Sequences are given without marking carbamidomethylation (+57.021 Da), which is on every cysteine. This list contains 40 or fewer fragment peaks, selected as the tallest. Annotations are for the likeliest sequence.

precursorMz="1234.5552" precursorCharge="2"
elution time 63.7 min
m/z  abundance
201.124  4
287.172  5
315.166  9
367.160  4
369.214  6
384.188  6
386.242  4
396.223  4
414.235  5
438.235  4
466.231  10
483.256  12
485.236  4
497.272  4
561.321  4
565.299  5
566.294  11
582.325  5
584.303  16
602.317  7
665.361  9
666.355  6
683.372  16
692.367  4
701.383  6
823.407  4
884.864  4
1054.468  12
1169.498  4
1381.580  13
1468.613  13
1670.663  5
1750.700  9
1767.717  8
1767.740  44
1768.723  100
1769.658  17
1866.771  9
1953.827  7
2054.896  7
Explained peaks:
y2-NH3: 201.124
a4: 287.172
b4: 315.166
a5: 386.242
b5-H2O: 396.223
b5: 414.235
b6-H2O: 497.272
y5: 561.321
b7-H2O: 584.303
b7: 602.317
b8-H2O: 683.372
y6: 692.367
b8: 701.383
y7: 823.407
y9: 1054.468
y10: 1169.498
y12: 1381.580
y13: 1468.613
y15: 1670.663
y16-NH3: 1750.700
y16: 1767.717
y17: 1866.771
y18: 1953.827
y19: 2054.896
Top hit: GTGVVTSVPSDSPDDCAMMTELAK
Match probability: 0.99
Calculated mass: 2467.0917 Da | Intensity explained: 42% | Bond coverage: 13 of 23 | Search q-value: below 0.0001 | From protein: leucine--tRNA ligase (SMACR_08166, A0A8S8ZKG9) | Location: 427-450 | Species: Sordaria macrospora | Measured neutral mass: 2467.096 Da | Order not shown by the fragments: G1-V4, S10-D11, P13-D14, C16-A17, T20-K24

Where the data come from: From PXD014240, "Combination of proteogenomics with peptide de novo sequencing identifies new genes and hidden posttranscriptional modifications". Derived from Sordaria macrospora. Sample conditions: strain: R19027 (wild type); genotype: wild type; genome: PRJNA391581; material: mycelium; time: 7 days; medium: BMM liquid medium; method: trypsin digestion, pH 8. Cleavage enzyme: trypsin.